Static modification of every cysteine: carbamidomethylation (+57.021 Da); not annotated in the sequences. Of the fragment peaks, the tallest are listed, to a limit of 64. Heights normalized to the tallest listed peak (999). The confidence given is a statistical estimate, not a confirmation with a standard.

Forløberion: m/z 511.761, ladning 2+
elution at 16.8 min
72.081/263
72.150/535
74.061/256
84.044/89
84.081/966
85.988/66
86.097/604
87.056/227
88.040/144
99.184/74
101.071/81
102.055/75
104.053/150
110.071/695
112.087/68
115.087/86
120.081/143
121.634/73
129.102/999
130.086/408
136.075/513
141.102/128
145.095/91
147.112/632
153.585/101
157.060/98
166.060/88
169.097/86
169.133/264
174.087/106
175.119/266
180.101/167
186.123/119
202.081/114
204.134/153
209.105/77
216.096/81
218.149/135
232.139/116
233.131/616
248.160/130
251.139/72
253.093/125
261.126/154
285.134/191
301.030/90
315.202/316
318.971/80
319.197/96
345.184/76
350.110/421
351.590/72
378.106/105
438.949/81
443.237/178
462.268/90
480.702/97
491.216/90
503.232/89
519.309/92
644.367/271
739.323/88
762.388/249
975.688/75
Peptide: M(ox)LGGETVTAK
Reliability: very strong, 99%
Mods: oxidation on M1
Backbone bonds with an ion: 5 of 9
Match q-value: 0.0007
Observed mass: 1021.507 Da
Order not shown by the fragments: M1-L2, G3-E5, T6-V7
Fragment annotation: y(1)-H2O+ at 129.102, immonium K-NH3 at 84.081, y(1)+ at 147.112, a(2)+ at 233.131, immonium L/I at 86.097, y(1)-NH3+ at 130.086, immonium V at 72.081, immonium T at 74.061, y(8)+ at 762.388, b(2)+ at 261.126, immonium M at 104.053, y(2)+ at 218.149, y(3)+ at 319.197, y(5)+ at 519.309, immonium E-H2O at 84.044, immonium E at 102.055

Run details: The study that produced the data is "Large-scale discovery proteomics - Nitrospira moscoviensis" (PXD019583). The specimen is from Nitrospira moscoviensis. Experimental condition: run type: fraction series; strain: M-1; genome: NZ_CP011801.1; material: cells; medium: NOB mineral salts medium with nitrite; setting: membrane bioreactor, steady state; extract: soluble protein fraction, high pH reversed-phase fractionated; fraction: high pH fraction 3. Proteins were subjected to digestion with trypsin. Mass spectrometer used: Q Exactive.